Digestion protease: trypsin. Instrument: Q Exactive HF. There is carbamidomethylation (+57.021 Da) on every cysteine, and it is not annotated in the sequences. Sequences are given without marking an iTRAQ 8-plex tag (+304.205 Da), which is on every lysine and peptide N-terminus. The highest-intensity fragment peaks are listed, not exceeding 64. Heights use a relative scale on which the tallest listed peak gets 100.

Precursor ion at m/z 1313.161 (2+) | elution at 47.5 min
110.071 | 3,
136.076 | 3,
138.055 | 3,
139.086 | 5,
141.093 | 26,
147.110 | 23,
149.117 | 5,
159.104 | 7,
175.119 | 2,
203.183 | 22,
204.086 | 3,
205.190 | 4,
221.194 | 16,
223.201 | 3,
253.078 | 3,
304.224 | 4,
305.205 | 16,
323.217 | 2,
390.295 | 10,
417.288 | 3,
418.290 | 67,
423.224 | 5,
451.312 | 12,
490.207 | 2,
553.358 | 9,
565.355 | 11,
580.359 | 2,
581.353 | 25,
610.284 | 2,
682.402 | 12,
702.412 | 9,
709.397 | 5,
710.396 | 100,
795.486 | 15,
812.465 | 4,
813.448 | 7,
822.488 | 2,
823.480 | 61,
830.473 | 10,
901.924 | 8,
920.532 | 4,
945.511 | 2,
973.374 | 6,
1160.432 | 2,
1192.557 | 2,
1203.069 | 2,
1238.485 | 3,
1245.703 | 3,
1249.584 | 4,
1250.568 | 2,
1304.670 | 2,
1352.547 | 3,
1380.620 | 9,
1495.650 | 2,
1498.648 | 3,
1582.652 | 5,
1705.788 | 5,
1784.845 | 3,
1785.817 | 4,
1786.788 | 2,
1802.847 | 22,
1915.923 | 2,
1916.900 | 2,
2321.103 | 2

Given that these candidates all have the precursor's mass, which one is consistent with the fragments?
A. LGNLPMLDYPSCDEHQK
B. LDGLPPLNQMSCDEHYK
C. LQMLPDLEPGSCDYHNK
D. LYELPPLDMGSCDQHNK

LYELPPLDMGSCDQHNK, candidate D.

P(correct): 99%
Assignments: 110.071 -> imm. H, 136.076 -> imm. Y, 390.295 -> a1, 418.290 -> b1, 423.224 -> internal PPLD, 451.312 -> y1, 553.358 -> a2, 565.355 -> y2, 581.353 -> b2, 682.402 -> a3, 702.412 -> y3, 710.396 -> b3, 795.486 -> a4, 812.465 -> y4-H2O, 813.448 -> y4-NH3, 823.480 -> b4, 830.473 -> y4, 901.924 -> y13(2+), 920.532 -> b5, 945.511 -> y5, 1192.557 -> y7, 1245.703 -> b8, 1249.584 -> y8, 1304.670 -> parent-NH3(2+), 1380.620 -> y9, 1495.650 -> y10, 1705.788 -> y12, 1784.845 -> y13-H2O, 1785.817 -> y13-NH3, 1802.847 -> y13, 1915.923 -> y14